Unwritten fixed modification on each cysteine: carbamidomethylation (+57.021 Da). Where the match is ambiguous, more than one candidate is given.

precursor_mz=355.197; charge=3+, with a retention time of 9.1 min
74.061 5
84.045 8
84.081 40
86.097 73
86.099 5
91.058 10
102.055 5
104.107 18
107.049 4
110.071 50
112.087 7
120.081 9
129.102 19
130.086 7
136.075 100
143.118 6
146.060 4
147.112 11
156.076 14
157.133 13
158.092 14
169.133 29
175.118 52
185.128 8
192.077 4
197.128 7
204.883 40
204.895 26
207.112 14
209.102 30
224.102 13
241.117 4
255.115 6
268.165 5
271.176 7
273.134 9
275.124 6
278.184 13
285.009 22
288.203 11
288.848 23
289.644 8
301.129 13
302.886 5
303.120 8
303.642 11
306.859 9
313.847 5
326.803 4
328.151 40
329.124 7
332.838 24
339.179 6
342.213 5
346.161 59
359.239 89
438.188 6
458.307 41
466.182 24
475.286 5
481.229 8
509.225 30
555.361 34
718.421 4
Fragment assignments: 86.097 imm L/I, 110.071 imm H, 112.087 imm R-NH3, 136.075 imm Y, 157.133 int(AL-CO), 158.092 y1-NH3+, 169.133 int(PV-CO), 175.118 y1+, 185.128 int(AL), 197.128 int(PV), 209.102 b2+, 255.115 b4++, 268.165 int(PVA), 271.176 y2-NH3+, 273.134 int(HY-CO), 275.124 int(HH), 278.184 y5++, 288.203 y2+, 301.129 int(HY), 303.642 b5++, 328.151 b3-H2O+, 342.213 y3-NH3+, 346.161 b3+, 359.239 y3+, 438.188 int(HHY), 458.307 y4+, 481.229 a4+, 509.225 b4+, 555.361 y5+, 718.421 y6+
Likeliest peptide: AHHYPVALR, confident
Elemental formula: C49H74N16O11
Matched intensity: 65%
Bonds covered: 7 of 8
Protein: Fas-activated serine/threonine kinase (Fastk, Q9JIX9)
Taxon: Mus musculus
Neutral mass: 1062.569 Da
Residues the ladder does not order: A1-H2

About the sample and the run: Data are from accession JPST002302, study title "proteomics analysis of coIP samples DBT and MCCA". Sample from Mus musculus. Sample details: treatment: anti-MCCA antibody pull-down. Digested with trypsin. Instrument: Q Exactive; fragmentation: HCD.